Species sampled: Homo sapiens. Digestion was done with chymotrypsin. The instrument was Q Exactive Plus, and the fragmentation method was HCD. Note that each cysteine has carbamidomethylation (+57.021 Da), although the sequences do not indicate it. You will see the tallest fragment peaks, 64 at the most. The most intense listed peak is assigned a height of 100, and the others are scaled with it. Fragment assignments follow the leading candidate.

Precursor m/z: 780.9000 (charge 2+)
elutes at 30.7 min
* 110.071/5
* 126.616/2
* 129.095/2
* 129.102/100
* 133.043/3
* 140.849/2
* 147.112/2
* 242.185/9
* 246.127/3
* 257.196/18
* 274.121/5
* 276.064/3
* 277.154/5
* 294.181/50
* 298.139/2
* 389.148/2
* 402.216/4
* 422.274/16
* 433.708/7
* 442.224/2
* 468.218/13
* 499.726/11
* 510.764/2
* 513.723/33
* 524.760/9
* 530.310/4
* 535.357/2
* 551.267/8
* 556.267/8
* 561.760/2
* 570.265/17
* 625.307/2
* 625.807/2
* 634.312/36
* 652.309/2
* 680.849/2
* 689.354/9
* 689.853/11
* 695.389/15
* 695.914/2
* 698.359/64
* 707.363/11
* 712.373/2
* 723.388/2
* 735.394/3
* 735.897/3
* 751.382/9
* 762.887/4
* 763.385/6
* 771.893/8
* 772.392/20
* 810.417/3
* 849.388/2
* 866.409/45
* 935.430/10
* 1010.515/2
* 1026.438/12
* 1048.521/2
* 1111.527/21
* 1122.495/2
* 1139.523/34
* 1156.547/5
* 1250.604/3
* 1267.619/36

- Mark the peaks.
  110.071 = imm(H), 133.043 = imm(C(cam)), 242.185 = internal LK, 246.127 = internal CL-CO, 257.196 = internal KK, 274.121 = internal CL, 276.064 = internal DC, 277.154 = y2-NH3, 294.181 = y2, 389.148 = internal DCL, 402.216 = internal CLK, 422.274 = y3, 433.708 = b7++, 513.723 = b8++, 530.310 = internal CLKK, 535.357 = y4, 551.267 = b4, 570.265 = b9++, 625.307 = b10-H2O++, 625.807 = b10-H2O++ isotope, 634.312 = b10++, 652.309 = b5, 689.354 = b11-H2O++, 689.853 = b11-NH3++, 695.389 = y5, 698.359 = b11++, 712.373 = y11++, 723.388 = a6, 751.382 = b6, 771.893 = precursor-H2O++, 772.392 = precursor-NH3++, 810.417 = y6, 849.388 = b7-NH3, 866.409 = b7, 1026.438 = b8, 1111.527 = a9, 1122.495 = b9-NH3, 1139.523 = b9, 1267.619 = b10

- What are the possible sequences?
  1. HRQETVDCLKKF 95%

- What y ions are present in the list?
  y2, y3, y4, y5, y6 and y11.

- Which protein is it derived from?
  Calcium/calmodulin-dependent protein kinase type II subunit delta (CAMK2D, Q13557), residues 283 to 294; number of other genes with the same peptide: 1.